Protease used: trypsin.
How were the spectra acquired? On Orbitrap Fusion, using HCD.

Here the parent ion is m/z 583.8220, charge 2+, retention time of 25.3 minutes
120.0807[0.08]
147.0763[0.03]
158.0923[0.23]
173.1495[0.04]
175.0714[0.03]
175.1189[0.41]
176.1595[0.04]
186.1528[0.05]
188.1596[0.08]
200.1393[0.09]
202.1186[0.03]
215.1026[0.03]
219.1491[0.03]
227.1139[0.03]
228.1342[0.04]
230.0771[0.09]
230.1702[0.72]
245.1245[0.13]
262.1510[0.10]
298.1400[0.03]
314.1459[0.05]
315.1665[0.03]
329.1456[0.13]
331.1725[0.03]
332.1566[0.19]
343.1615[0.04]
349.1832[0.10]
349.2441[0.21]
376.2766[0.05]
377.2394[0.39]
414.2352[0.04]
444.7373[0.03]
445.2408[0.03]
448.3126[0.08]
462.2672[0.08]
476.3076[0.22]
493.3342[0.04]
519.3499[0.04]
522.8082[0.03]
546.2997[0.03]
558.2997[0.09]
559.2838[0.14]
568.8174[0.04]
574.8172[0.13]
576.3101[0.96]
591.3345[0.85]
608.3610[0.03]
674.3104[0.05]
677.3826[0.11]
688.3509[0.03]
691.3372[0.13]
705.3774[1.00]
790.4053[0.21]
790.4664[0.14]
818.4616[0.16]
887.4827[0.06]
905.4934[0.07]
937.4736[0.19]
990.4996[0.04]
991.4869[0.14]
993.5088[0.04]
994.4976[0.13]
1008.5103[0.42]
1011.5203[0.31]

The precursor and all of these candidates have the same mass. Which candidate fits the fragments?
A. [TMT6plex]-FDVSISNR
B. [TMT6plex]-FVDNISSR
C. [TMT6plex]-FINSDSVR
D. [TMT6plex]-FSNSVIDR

[TMT6plex]-FVDNISSR, listed as B. Series b and y, matched ions: 5 for A, 13 for B, 3 for C and 3 for D.

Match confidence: very high
Labelled peaks: 175.1189 y1+ +R | 262.1510 y2+ +S | 349.1832 y3+ +S | 462.2672 y4+ +I | 576.3101 y5+ +N | 691.3372 y6+ +D | 790.4053 y7+ +V | 377.2394 b1+ +[TMT6plex]-F | 476.3076 b2+ +V | 591.3345 b3+ +D | 705.3774 b4+ +N | 818.4616 b5+ +I | 905.4934 b6+ +S | 158.0923 y1-NH3+ | 245.1245 y2-NH3+ | 331.1725 y3-H2O+ | 332.1566 y3-NH3+ | 445.2408 y4-NH3+ | 558.2997 y5-H2O+ | 559.2838 y5-NH3+ | 674.3104 y6-NH3+ | 688.3509 b4-NH3+ | 887.4827 b6-H2O+ | 349.2441 a1+ | 448.3126 a2+ | 677.3826 a4+ | 790.4664 a5+ | 574.8172 precursor-H2O++ | 147.0763 internal SS-CO | 175.0714 internal SS | 200.1393 internal NI-CO | 215.1026 internal VD | 228.1342 internal NI | 230.0771 internal DN | 315.1665 internal NIS | 329.1456 internal VDN | 343.1615 internal DNI | 120.0807 immonium F | 230.1702 intact tag